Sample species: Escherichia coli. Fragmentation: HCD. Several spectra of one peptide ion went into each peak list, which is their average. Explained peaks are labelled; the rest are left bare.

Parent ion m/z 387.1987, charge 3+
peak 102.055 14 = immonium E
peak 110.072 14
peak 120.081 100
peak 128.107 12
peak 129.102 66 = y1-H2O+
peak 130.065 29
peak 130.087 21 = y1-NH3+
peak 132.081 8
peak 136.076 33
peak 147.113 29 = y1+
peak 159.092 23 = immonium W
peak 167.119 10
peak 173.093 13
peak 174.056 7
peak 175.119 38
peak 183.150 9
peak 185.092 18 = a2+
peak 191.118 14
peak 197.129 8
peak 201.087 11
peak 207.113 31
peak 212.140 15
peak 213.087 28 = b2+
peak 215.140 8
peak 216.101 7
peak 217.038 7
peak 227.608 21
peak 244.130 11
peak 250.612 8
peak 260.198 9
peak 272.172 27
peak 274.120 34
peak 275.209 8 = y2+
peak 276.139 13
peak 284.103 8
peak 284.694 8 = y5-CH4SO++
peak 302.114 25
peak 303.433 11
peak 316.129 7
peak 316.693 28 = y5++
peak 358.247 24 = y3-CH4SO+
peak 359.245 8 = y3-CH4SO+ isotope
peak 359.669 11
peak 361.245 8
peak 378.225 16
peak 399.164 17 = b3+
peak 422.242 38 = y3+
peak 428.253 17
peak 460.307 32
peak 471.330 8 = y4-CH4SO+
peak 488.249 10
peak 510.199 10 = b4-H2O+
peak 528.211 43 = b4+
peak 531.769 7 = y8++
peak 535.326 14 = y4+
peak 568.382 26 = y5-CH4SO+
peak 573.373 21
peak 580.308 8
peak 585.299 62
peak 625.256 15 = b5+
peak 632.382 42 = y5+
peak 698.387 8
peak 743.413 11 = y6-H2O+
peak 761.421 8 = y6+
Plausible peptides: {"PDWEPIM(ox)KK": "firm"}
Elemental formula: C53H82N12O15S
Calculated mass: 1158.5743 Da
Share of listed intensity explained: 41%
Source protein: Phosphoenolpyruvate synthase (ppsA, P23538)
Species: Escherichia coli